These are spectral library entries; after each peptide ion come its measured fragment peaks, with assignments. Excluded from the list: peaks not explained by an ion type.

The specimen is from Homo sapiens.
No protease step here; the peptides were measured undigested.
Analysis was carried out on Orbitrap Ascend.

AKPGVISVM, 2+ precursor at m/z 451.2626
BEGIN PEAKS
150.058;1.00 y1
200.139;0.39 b2
249.127;0.22 y2
254.150;0.68 int. PGV
367.234;0.80 int. PGVI
436.257;0.26 b5-17
454.266;0.33 int. PGVIS
553.336;0.28 int. PGVISV
566.367;0.15 b6
635.387;0.51 b7-18
653.400;0.59 b7
702.385;0.64 y7
735.439;0.15 b8-17
752.467;0.43 b8
END PEAKS
Confidence in the match: high

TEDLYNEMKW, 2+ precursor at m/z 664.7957
BEGIN PEAKS
136.076;0.25 imm. Y
159.092;0.10 imm. W
201.124;0.10 int. DL-28
203.103;0.61 a2
205.098;0.10 y1
213.088;0.07 b2-18
229.118;0.06 int. DL
231.097;0.33 b2
328.111;0.06 b3-18
333.194;0.19 y2
346.125;0.52 b3
375.134;0.08 int. NEM
407.157;0.10 int. YNE
492.235;0.07 y7^2
707.322;0.13 y5
870.383;0.37 y6
983.464;0.17 y7
1098.494;1.00 y8
END PEAKS
Confidence in the match: high